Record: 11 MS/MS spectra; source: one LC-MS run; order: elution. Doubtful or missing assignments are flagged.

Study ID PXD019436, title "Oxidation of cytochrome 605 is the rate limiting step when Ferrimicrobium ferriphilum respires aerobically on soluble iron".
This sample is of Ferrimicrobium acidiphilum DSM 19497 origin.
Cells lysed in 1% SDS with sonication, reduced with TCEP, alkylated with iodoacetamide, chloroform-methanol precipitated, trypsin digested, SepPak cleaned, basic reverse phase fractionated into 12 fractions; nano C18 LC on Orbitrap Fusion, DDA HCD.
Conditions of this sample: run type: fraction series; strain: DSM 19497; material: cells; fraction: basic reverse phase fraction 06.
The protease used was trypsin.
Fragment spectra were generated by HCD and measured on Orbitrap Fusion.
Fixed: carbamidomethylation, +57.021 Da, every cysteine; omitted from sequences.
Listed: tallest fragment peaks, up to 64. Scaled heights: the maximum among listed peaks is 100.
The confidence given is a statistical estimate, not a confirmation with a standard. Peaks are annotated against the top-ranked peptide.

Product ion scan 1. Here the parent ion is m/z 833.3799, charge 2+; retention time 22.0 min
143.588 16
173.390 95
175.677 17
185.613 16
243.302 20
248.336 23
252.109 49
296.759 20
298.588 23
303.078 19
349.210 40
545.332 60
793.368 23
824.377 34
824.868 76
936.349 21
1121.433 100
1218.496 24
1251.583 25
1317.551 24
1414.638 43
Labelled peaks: {"y_3 +TTK": 349.210, "y_5 +PV": 545.332, "y_11": 1251.583, "y_12 +Y": 1414.638, "b_2 +HN": 252.109, "b_7": 936.349, "b_9 +GQ": 1121.433, "b_10 +P": 1218.496, "b_11 +V": 1317.551, "prec-H2O++": 824.377, "prec-NH3++": 824.868}
Possible sequences:
#1 HNYTW[Dioxidation]SDGQPVTTK 35%

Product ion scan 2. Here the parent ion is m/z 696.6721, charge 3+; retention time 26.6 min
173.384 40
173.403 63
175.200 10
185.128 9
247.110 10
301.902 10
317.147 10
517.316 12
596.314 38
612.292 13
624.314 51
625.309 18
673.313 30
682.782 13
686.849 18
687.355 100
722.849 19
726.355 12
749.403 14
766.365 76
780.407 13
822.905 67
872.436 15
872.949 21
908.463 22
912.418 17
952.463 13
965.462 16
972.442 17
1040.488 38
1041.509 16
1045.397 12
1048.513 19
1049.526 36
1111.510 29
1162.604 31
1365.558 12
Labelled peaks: {"y_7": 726.355, "y_9 +GQ[Deamidated]": 912.418, "y_11 +GA": 1040.488, "y_12 +A": 1111.510, "y_14++ +AY": 673.313, "y_15++ +V": 722.849, "y_16++ +S": 766.365, "y_17++ +L": 822.905, "y_18++ +V": 872.436, "y_20++ +GE": 965.462, "b_11": 1048.513}
Possible sequences:
#1 ASGEVLSVAYAGAGQ[Deamidated]HQDAGAK 80%

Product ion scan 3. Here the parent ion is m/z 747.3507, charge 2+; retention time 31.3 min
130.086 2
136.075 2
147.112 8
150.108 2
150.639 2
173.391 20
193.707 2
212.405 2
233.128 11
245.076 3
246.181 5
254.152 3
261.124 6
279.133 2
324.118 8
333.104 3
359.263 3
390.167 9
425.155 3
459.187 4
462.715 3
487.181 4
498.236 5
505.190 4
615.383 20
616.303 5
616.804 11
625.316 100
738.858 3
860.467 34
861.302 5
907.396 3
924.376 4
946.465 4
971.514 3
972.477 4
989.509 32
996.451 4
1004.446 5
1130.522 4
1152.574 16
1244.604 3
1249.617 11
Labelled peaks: {"y_1 +K": 147.112, "y_2 +V": 246.181, "y_3 +L": 359.263, "y_6 +GAQ": 615.383, "y_8 +NM": 860.467, "y_9 +E": 989.509, "y_10 +Y": 1152.574, "y_11 +P": 1249.617, "y_11++": 625.316, "b_2 +ED": 245.076, "b_4 +PY": 505.190, "y_1-NH3": 130.086, "y_9-NH3": 972.477, "y_11-NH3++": 616.804, "b_3-H2O": 324.118, "b_4-H2O": 487.181, "b_7-H2O": 861.302, "internal-PY-CO": 233.128, "internal-PY": 261.124, "internal-PYE": 390.167, "imm(Y)": 136.075}
Possible sequences:
#1 EDPYENMGAQLVK 99%

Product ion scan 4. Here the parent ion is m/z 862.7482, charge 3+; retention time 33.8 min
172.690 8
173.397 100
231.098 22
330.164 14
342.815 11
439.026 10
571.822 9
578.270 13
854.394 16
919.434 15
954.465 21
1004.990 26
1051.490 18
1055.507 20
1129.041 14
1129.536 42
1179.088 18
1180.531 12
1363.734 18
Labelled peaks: {"y_12": 1363.734, "y_17++": 954.465, "y_18++ +T": 1004.990, "y_19++ +T": 1055.507, "y_20++ +F": 1129.041, "b_2 +TE": 231.098, "b_3 +V": 330.164}
Possible sequences:
#1 TEVFTTADDN[Deamidated]QPSVEIHVLQGER 45%
#2 TEVFTTADDNQ[Deamidated]PSVEIHVLQGER 40%
The peaks do not settle the modification site.

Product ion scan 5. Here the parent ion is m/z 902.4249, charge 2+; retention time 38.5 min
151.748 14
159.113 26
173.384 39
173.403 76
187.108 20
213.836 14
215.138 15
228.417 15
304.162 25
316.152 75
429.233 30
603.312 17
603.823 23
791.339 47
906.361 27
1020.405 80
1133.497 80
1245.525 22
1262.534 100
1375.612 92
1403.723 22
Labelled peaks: {"y_2 +ER": 304.162, "y_6": 791.339, "y_7 +D": 906.361, "y_8 +N": 1020.405, "y_9 +L": 1133.497, "y_10 +E": 1262.534, "y_11 +L": 1375.612, "b_2 +SV": 187.108, "b_3 +E": 316.152, "b_4 +I": 429.233, "a_2": 159.113}
Possible sequences:
#1 SVEILELNDQN[Ammonia-loss]FDER 60%
#2 SVEILELNDQ[Ammonia-loss]NFDER 15%
The peaks do not settle the modification site.

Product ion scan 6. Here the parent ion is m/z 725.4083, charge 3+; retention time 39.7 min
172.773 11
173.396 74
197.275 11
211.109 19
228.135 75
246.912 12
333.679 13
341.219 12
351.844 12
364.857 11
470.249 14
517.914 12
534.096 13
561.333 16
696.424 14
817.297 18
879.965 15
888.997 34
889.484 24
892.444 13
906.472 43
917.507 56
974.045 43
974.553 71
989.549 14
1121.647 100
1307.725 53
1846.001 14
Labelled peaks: {"y_4": 470.249, "y_6 +LL": 696.424, "y_10": 1121.647, "y_10++": 561.333, "y_11 +W": 1307.725, "y_16++": 888.997, "y_17++ +G": 917.507, "y_18++ +I": 974.045, "b_2 +VQ": 228.135, "b_3 +I": 341.219, "b_2-NH3": 211.109, "y_18++ iso1": 974.553}
Possible sequences:
#1 VQIGPGTTIWPNTLLLGHTR 90%

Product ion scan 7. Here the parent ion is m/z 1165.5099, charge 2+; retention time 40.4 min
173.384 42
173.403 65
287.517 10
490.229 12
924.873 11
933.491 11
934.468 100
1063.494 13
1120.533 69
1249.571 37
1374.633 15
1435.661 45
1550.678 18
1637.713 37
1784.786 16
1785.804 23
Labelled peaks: {"y_4": 490.229, "y_8": 934.468, "y_10 +GE": 1120.533, "y_11 +E": 1249.571, "y_12 +W": 1435.661, "y_13 +D": 1550.678, "y_14 +S": 1637.713, "y_15 +F": 1784.786, "y_15 iso1": 1785.804}
Possible sequences:
#1 LSESEFSDWEGEPSLFEGQ[Deamidated]R 85%

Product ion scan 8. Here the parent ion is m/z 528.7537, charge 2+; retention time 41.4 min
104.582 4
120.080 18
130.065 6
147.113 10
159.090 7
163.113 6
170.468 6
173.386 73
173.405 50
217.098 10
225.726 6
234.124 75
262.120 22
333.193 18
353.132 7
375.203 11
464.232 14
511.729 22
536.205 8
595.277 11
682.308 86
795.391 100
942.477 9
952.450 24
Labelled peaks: {"y_1 +K": 147.113, "y_2 +W": 333.193, "y_3 +M": 464.232, "y_4 +M": 595.277, "y_5 +S": 682.308, "y_6 +L": 795.391, "b_2 +NF": 262.120, "b_3 +L": 375.203, "a_2": 234.124, "internal-SMMW": 536.205, "imm(F)": 120.080, "imm(W)": 159.090}
Possible sequences:
#1 NFLSMMWK 99%

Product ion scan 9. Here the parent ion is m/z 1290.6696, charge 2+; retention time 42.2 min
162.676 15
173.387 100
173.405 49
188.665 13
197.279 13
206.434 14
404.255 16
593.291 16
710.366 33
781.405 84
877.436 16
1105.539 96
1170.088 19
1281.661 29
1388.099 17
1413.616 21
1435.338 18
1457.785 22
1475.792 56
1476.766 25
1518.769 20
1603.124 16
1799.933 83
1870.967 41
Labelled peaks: {"y_8": 877.436, "y_10 +PM": 1105.539, "y_14": 1518.769, "y_17 +PAL": 1799.933, "y_18 +A": 1870.967, "y_22++": 1170.088, "b_7": 710.366, "b_8 +A": 781.405, "b_15": 1475.792, "b_6-H2O": 593.291, "b_15-H2O": 1457.785, "prec-H2O++": 1281.661}
Possible sequences:
#1 GIAHTMVAPALNLSVPMWGLSGTEK 90%

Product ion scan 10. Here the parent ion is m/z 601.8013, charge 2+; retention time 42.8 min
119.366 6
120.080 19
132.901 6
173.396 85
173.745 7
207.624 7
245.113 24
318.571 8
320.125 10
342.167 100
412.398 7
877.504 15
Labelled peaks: {"y_2 +PE": 245.113, "y_3 +P": 342.167, "b_3 +DGF": 320.125, "imm(F)": 120.080}
Possible sequences:
#1 DGFISIEVPPE 75%

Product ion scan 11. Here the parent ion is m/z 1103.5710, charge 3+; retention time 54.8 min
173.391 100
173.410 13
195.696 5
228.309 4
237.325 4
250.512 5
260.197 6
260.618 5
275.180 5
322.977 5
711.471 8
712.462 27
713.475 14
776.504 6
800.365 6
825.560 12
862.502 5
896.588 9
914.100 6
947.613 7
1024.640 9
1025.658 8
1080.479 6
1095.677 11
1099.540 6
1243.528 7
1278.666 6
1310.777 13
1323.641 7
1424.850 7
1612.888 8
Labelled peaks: {"y_2 +LK": 260.197, "y_6": 712.462, "y_8 +AL": 896.588, "y_9 +Q": 1024.640, "y_10 +A": 1095.677, "y_12 +SQ": 1310.777, "b_10-NH3": 1080.479}
Possible sequences:
#1 AM[Oxidation]TTFSSQQVLMQ[Deamidated]AGVGMLSQAQALPQ[Deamidated]LILK 15%
#2 AM[Oxidation]TTFSSQQ[Deamidated]VLMQAGVGMLSQAQALPQ[Deamidated]LILK 15%
#3 AM[Oxidation]TTFSSQ[Deamidated]QVLMQAGVGMLSQAQALPQ[Deamidated]LILK 15%
The peaks do not settle the modification site.